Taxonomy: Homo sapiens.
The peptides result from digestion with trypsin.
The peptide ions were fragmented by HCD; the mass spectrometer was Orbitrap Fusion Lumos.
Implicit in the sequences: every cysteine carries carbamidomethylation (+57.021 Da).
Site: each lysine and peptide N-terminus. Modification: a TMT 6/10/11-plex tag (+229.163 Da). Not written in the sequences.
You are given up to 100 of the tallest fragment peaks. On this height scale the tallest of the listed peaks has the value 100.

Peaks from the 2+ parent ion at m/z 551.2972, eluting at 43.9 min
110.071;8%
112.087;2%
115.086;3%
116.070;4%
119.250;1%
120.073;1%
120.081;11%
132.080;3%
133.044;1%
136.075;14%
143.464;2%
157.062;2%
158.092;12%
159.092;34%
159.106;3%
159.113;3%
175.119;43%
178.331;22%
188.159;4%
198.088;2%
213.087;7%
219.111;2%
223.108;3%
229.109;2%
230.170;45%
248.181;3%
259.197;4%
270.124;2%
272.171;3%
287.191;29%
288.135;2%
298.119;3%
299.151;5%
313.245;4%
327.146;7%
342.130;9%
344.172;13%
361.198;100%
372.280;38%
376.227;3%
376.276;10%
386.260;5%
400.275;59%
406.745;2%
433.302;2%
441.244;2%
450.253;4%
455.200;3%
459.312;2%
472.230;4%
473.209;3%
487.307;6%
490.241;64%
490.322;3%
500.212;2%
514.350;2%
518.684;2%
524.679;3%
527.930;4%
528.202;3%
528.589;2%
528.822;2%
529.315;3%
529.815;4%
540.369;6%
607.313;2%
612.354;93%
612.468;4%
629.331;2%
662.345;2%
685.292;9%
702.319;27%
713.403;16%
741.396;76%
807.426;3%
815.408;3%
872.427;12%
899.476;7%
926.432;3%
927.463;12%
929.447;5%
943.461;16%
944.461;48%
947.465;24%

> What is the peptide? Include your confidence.
GIPDEWR (fairly confident)

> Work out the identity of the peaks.
112.087 imm. R-NH3 | 158.092 y1-NH3 | 159.092 imm. W | 175.119 y1 | 213.087 int. PD | 230.170 whole tag | 259.197 a1 | 287.191 b1 | 342.130 int. PDE | 344.172 y2-NH3 | 361.198 y2 | 372.280 a2 | 400.275 b2 | 472.230 y3-H2O | 473.209 y3-NH3 | 490.241 y3 | 612.354 b4 | 685.292 y5-NH3 | 702.319 y5 | 713.403 a5 | 741.396 b5 | 815.408 y6

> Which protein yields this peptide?
Zinc finger CCHC domain-containing protein 8 (ZCCHC8, Q6NZY4), residues 377 to 383.